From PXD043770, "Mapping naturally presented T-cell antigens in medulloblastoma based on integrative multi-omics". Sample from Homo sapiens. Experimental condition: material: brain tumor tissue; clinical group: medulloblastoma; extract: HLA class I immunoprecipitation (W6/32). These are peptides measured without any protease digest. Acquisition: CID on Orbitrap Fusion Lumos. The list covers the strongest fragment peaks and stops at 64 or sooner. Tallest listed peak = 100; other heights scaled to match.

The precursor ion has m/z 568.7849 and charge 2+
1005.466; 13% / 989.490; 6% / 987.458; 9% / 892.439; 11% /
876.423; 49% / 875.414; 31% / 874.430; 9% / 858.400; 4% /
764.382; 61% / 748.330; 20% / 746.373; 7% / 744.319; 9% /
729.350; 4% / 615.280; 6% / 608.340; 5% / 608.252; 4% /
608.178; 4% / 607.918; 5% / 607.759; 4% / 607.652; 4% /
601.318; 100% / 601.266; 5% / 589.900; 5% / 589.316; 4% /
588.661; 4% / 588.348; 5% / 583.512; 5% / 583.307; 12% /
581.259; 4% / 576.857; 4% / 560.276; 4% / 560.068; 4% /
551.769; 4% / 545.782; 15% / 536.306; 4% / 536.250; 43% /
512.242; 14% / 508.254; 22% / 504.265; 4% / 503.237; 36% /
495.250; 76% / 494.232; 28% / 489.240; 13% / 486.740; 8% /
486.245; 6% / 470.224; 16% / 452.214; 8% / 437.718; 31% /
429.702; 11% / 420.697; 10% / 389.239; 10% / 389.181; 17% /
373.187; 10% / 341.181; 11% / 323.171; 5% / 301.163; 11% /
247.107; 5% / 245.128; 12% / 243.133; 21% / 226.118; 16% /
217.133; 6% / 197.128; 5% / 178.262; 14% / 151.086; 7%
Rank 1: FPQYPDKEL
Estimated probability: 99%
Modifications: none
Elemental formula: C54H77N11O16
Precursor mass error: +0.2 ppm
Explained intensity: 78%
Cleavages seen: 8 of 8
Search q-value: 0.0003
From protein: CCR4-NOT transcription complex subunit 1 (CNOT1, A5YKK6)
Order not shown by the fragments: none
Interpreted peaks: 601.318 (y_5) | 495.250 (y_8++) | 764.382 (y_6) | 876.423 (b_7) | 536.250 (b_4) | 503.237 (b_8++) | 875.414 (y_7-NH3) | 437.718 (y_7-H2O++) | 494.232 (b_8-H2O++) | 508.254 (a_4) | 243.133 (y_2-H2O) | 748.330 (b_6) | 389.181 (int(PQY)) | 470.224 (int(PDKE)) | 226.118 (int(PQ)) | 1005.466 (b_8) | 583.307 (y_5-H2O) | 245.128 (b_2) | 892.439 (y_7) | 301.163 (y_5++) | 341.181 (int(PDK)) | 373.187 (b_3) | 389.239 (y_3) | 874.430 (y_7-H2O) | 987.458 (b_8-H2O) | 486.740 (y_8-NH3++) | 746.373 (y_6-H2O) | 989.490 (y_8) | 217.133 (a_2) | 486.245 (y_8-H2O++) | 560.276 (p-NH3++) | 504.265 (y_4)